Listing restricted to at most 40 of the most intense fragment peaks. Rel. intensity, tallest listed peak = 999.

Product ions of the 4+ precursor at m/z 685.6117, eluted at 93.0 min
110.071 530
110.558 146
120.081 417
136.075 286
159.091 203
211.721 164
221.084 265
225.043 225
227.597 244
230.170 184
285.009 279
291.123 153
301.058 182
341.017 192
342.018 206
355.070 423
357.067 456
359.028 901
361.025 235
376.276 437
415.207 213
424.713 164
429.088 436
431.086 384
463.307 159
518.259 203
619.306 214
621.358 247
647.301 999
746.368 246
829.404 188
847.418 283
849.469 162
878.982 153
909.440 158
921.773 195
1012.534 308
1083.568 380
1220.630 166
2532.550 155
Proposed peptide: (+229.16)-AGC(+57.02)EVTILFADLHAYLDNMK(+229.16) (confidence 99%)
Mods: a TMT 6/10/11-plex tag on the N-terminus, carbamidomethylation on C3 and a TMT 6/10/11-plex tag on K20
Monoisotopic mass: 2738.4177 Da
Mass error: -0.0 ppm
Matched intensity: 45%
Bond coverage: 10 of 19
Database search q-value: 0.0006
Organism: Mus musculus
Fragment assignments:
m/z 647.301: b4
m/z 110.071: H immonium
m/z 376.276: y1
m/z 120.081: F immonium
m/z 1083.568: y7
m/z 1012.534: y6
m/z 136.075: Y immonium
m/z 847.418: b6
m/z 621.358: y3
m/z 746.368: b5
m/z 619.306: a4
m/z 518.259: b3
m/z 829.404: b6-H2O
m/z 230.170: intact tag
m/z 1220.630: y8
m/z 849.469: y5

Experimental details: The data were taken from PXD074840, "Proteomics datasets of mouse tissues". Derived from Mus musculus. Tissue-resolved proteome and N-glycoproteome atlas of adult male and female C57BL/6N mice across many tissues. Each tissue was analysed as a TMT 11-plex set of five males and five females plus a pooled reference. Experimental condition: strain: C57BL/6N; sex: male and female mixed in TMT set. Digestion: trypsin. Acquisition details: instrument Orbitrap Exploris 240, fragmentation HCD.